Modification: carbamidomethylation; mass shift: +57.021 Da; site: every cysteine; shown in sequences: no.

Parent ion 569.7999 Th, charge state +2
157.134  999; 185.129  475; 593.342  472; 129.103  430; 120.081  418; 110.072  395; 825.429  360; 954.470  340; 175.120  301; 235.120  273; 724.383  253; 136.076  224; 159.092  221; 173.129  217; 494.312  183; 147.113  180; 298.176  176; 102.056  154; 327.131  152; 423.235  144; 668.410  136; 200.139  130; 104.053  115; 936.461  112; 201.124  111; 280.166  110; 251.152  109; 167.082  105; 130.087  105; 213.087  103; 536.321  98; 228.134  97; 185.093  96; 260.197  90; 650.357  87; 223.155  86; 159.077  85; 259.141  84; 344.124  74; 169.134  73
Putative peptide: ALETMGLFTR, near certain, 99%
Modified residues: none; Formula: C50H83N13O15S; Theoretical neutral mass: 1137.5852 Da; Error: +0.0 ppm; Bond coverage: 7 of 9; Taxon: Neurospora crassa; Observed mass: 1137.585 Da
Labelled peaks: 102.056: E immonium | 104.053: M immonium | 120.081: F immonium | 157.134: a2+ | 175.120: y1+ | 185.129: b2+ | 259.141: y2-NH3+ | 423.235: y3+ | 536.321: y4+ | 593.342: y5+ | 724.383: y6+ | 825.429: y7+ | 936.461: y8-H2O+ | 954.470: y8+

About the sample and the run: Sample species: Neurospora crassa. Enzyme used for proteolysis: trypsin. Measured on Q Exactive.